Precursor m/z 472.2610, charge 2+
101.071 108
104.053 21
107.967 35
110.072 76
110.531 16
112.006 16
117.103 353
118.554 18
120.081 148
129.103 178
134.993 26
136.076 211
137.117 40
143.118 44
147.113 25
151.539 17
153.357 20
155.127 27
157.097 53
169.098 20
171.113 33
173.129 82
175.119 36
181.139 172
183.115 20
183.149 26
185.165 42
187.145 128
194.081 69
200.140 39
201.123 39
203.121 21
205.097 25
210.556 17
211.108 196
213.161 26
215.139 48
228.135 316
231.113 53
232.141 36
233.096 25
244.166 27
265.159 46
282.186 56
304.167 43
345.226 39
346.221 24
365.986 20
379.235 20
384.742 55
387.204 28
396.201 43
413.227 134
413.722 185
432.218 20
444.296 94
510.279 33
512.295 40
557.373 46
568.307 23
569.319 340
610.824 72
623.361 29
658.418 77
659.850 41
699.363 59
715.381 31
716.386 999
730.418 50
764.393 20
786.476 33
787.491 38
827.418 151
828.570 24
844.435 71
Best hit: VQFGVMTR(+6)
Confidence in the match: 99%
PTMs: a heavy SILAC label on R8
Molecular formula: C35[13C]6H68N12O11S
Intensity explained: 58%
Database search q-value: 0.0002
Protein: Hepatocyte growth factor-regulated tyrosine kinase substrate (HGS, O14964)
Location: 171-178
Taxon: Homo sapiens
Precursor neutral mass: 942.507 Da
Ions assigned: immonium Q at 101.071; immonium M at 104.053; immonium F at 120.081; internal-GV-CO at 129.103; internal-GV at 157.097; y1 at 181.139; a2 at 200.140; internal-FG at 205.097; b2-NH3 at 211.108; b2 at 228.135; internal-MT at 233.096; y2-NH3 at 265.159; y2 at 282.186; internal-FGV at 304.167; y3-NH3 at 396.201; y3 at 413.227; y7-H2O^2 at 413.722; y4 at 512.295; y5 at 569.319; y6-NH3 at 699.363; y6 at 716.386; y7-NH3 at 827.418; y7 at 844.435

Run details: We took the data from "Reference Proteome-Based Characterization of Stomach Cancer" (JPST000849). The specimen is from Homo sapiens. Sample details: strain: SNU-1; material: cells; health: stomach cancer; fraction: fraction 7. Cleaved with trypsin. Spectra were recorded on Q Exactive using HCD fragmentation.